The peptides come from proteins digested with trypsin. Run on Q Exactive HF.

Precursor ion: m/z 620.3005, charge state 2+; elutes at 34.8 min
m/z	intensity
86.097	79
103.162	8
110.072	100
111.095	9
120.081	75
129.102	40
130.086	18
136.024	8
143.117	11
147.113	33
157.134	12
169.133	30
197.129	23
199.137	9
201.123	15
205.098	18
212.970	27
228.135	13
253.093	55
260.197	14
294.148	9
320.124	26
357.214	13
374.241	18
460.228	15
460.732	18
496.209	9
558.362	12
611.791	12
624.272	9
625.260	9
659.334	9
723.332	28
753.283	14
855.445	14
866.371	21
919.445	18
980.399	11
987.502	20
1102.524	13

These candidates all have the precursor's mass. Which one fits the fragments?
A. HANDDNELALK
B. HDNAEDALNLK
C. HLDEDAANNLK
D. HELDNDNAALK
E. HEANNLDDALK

B, sequence HDNAEDALNLK.

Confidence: 99%
Matched peaks: 110.072 immonium H, 86.097 immonium L/I, 253.093 b2, 129.102 y1-18, 147.113 y1, 866.371 b8, 987.502 y9, 130.086 y1-17, 374.241 y3, 753.283 b7, 855.445 y8-18, 260.197 y2, 357.214 y3-17, 228.135 int LN, 1102.524 y10, 558.362 y5, 611.791 precursor-17^2, 980.399 b9